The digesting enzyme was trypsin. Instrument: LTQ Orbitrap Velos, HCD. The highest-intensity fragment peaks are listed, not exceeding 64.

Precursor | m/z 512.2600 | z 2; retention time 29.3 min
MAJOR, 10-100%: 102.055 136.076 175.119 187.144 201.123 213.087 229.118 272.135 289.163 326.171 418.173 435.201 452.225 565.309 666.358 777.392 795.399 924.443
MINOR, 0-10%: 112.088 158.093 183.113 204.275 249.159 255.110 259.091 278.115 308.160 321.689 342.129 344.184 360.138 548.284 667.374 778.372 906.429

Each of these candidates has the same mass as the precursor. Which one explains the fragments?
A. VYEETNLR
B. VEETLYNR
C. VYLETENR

Which one? B, VEETLYNR. Matched b and y fragment ions: 2 for A, 8 for B and 3 for C.

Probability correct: 0.99
Fragment annotation:
102.055  E immonium
112.088  R-NH3 immonium
136.076  Y immonium
158.093  y1-NH3
175.119  y1
201.123  a2
229.118  b2
259.091  EE internal
272.135  y2-NH3
278.115  YN internal
289.163  y2
326.171  ETL-H2O internal
342.129  EET-H2O internal
344.184  ETL internal
360.138  EET internal
435.201  y3-NH3
452.225  y3
548.284  y4-NH3
565.309  y4
666.358  y5
777.392  y6-H2O
778.372  y6-NH3
795.399  y6
906.429  y7-H2O
924.443  y7